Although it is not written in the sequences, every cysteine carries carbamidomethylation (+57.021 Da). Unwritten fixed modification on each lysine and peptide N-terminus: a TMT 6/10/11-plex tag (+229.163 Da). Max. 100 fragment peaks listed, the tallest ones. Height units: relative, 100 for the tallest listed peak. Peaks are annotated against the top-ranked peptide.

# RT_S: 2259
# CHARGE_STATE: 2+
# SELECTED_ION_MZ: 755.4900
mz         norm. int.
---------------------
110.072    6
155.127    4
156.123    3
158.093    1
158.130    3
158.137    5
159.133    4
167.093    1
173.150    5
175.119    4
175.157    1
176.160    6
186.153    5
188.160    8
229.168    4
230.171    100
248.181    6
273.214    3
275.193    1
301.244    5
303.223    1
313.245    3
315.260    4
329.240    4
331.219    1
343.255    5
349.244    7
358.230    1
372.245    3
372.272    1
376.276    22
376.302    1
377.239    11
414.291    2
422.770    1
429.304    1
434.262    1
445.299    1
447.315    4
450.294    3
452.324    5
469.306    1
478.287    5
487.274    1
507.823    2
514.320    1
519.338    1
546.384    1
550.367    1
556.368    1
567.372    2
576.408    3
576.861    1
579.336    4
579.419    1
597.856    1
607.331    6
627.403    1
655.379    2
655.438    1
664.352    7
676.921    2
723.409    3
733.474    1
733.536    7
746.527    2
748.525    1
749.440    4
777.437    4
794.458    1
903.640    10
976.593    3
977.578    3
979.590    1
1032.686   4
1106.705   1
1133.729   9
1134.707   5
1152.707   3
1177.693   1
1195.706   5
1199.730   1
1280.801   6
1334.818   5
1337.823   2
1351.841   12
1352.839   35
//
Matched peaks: y1 +K 376.28; y2 +K 733.54; y4 +GL 903.64; y4^2 452.32; y5 +E 1032.69; y6 +T 1133.73; y6^2 567.37; b1 +F 377.24; b2 +T 478.29; b3 +E 607.33; b4 +G 664.35; b5 +L 777.44; b6 +K 1134.71; a1 349.24; a2 450.29; a3 579.34; a5 749.44; a6 1106.71; intact tag 230.17
First choice: FTEGLKK
Chance of being right: 0.99
PTMs: only the fixed ones; Molecular formula: C62[13C]12H123N12[15N]3O17; Mass error: +7.9 ppm; Intensity explained: 49%; Bond coverage: 6 of 6; Protein match: Obscurin (Obscn, A2AAJ9); Position in protein: 4397-4403; Order taken from the database: none

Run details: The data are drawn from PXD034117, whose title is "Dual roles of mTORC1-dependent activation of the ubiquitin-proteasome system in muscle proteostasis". Sample origin: Mus musculus. Conditions of this sample: material: skeletal muscle. The digestion used trypsin. The peptides were measured on Q Exactive HF.